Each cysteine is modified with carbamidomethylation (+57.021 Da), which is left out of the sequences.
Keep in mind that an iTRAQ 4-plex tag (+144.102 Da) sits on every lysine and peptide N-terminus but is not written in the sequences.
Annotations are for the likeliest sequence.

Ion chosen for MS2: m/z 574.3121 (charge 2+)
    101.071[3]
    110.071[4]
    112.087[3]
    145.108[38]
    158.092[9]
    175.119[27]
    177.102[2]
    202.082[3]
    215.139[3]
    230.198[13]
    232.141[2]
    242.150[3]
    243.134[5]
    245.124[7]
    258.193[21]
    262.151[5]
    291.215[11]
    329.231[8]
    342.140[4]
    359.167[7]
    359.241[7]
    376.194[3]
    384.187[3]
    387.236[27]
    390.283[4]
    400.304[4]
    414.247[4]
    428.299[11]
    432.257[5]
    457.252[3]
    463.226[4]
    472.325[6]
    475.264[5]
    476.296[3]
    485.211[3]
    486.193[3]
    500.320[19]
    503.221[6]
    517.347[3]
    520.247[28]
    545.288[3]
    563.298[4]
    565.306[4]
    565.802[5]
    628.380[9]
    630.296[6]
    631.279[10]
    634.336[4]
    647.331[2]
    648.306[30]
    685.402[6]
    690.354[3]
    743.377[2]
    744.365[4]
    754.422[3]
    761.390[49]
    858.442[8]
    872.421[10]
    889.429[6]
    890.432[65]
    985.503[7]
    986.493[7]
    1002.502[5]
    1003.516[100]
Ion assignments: 175.119 = y1+ +R | 262.151 = y2+ +S | 376.194 = y3+ +N | 463.226 = y4+ +S | 520.247 = y5+ +G | 648.306 = y6+ +Q | 761.390 = y7+ +L | 890.432 = y8+ +E | 258.193 = b1+ +L | 387.236 = b2+ +E | 500.320 = b3+ +L | 628.380 = b4+ +Q | 685.402 = b5+ +G | 158.092 = y1-NH3+ | 245.124 = y2-NH3+ | 359.167 = y3-NH3+ | 503.221 = y5-NH3+ | 630.296 = y6-H2O+ | 631.279 = y6-NH3+ | 743.377 = y7-H2O+ | 744.365 = y7-NH3+ | 872.421 = y8-H2O+ | 754.422 = b6-H2O+ | 230.198 = a1+ | 359.241 = a2+ | 472.325 = a3+ | 565.306 = p-H2O++ | 565.802 = p-NH3++ | 202.082 = int SN | 215.139 = int EL-CO | 242.150 = int LQ | 243.134 = int EL | 101.071 = imm Q | 112.087 = imm R-NH3 | 145.108 = tag ion
Leading candidate: LELQGSNSR - very high
PTMs: only the fixed ones; Elemental formula: C44[13C]3H82N15[15N]O17; Calculated monoisotopic mass: 1146.6115 Da; Explained intensity: 66%; Taxon: Mus musculus; Neutral mass: 1146.610 Da

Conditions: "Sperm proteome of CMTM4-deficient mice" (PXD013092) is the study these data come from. Species: Mus musculus. Conditions of this sample: material: sperm; itraq mix: Cmtm4 knockout and wild type. enzyme=trypsin. Mass spectrometer used: Q Exactive.